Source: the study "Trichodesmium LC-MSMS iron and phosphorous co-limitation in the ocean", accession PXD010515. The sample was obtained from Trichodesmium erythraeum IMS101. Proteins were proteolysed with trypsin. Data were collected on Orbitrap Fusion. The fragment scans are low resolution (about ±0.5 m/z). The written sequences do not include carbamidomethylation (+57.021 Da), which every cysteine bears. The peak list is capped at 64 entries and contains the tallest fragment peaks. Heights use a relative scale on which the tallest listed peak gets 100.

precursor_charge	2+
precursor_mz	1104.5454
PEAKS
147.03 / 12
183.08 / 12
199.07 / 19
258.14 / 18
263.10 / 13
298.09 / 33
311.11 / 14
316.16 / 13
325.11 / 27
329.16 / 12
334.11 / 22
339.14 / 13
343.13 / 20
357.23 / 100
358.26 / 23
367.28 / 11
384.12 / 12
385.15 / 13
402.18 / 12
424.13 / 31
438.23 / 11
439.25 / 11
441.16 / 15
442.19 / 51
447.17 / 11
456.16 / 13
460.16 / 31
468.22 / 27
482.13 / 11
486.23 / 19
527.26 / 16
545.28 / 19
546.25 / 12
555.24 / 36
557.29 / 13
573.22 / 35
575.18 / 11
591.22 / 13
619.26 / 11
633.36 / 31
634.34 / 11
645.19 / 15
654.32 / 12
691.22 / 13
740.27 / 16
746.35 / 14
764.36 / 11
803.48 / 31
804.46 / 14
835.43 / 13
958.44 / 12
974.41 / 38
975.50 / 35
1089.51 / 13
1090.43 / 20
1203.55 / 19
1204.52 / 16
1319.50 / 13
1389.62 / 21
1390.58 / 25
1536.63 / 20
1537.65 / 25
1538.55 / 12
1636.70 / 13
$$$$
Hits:
* DTVSGIVFADNNGN[+0.9840]GLFEPLK, probability 0.65
* DTVSGIVFADNN[+0.9840]GNGLFEPLK, probability 0.25
Source protein: Cna B-type (Tery_3498, Q10YT6) | Location: 953-973 | Taxon: Trichodesmium erythraeum | Precursor neutral mass: 2207.076 Da
Annotated peaks (top candidate):
ion	m/z
y1	147.03
b2-H2O	199.07
b3-H2O	298.09
b3	316.16
y3-H2O	339.14
y3	357.23
y3 M+1	358.26
b4-H2O	385.15
b5-H2O	442.19
b5	460.16
y4-H2O	468.22
y4	486.23
a6 or y10(2+)	545.28
b6-H2O	555.24
b6	573.22
y5	633.36
y5 M+1	634.34
b7-H2O	654.32
y6	746.35
y7	803.48
y7 M+1	804.46
y9-NH3	958.44
y9	975.50
y10	1089.51
y11	1203.55
y11 M+1	1204.52
y13	1389.62
y14	1536.63